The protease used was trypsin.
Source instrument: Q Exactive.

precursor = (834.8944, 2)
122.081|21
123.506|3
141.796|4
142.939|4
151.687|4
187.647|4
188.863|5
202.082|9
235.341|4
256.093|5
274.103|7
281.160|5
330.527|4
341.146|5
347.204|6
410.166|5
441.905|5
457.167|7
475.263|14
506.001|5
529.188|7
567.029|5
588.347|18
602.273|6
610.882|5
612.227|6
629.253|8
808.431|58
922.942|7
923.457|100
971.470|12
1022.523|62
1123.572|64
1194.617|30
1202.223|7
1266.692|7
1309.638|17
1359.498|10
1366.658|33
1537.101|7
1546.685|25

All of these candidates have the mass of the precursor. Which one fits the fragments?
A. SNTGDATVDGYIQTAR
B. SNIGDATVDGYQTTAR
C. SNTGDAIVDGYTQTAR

A, sequence SNTGDATVDGYIQTAR.

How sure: 99%
Assignments: [(347.204, "y3"), (475.263, "y4"), (588.347, "y5"), (808.431, "y7"), (923.457, "y8"), (1022.523, "y9"), (1123.572, "y10"), (1194.617, "y11"), (1309.638, "y12"), (1366.658, "y13"), (202.082, "b2"), (457.167, "b5-H2O"), (529.188, "b6-NH3"), (629.253, "b7-H2O"), (256.093, "TGD-H2O internal"), (274.103, "TGD internal")]